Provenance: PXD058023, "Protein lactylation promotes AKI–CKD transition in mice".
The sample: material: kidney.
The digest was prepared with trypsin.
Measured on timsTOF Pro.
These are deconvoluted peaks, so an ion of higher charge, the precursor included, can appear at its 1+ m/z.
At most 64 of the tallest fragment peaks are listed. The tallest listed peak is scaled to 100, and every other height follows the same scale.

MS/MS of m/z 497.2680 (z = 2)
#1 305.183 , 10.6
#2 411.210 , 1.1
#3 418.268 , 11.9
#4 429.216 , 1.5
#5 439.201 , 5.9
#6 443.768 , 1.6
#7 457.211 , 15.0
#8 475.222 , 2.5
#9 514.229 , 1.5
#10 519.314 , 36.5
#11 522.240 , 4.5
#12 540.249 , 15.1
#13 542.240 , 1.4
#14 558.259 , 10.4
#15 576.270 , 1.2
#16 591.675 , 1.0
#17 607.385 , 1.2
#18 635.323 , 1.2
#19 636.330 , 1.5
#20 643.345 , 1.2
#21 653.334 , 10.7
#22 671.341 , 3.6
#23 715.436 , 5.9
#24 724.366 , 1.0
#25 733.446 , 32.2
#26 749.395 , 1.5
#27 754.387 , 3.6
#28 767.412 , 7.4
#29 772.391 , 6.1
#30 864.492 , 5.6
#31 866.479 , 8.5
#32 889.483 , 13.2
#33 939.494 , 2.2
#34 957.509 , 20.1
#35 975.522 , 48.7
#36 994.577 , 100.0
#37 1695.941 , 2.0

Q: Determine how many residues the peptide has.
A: It contains 8 residues.

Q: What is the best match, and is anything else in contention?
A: {"EMK(hib)TITGK": 0.90}

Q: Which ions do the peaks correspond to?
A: 305.183 (y(3)+); 418.268 (y(4)+); 519.314 (y(5)+); 733.446 (y(6)+); 864.492 (y(7)+); 475.222 (b(3)+); 576.270 (b(4)+); 715.436 (y(6)-H2O+); 457.211 (b(3)-H2O+); 558.259 (b(4)-H2O+); 671.341 (b(5)-H2O+); 772.391 (b(6)-H2O+)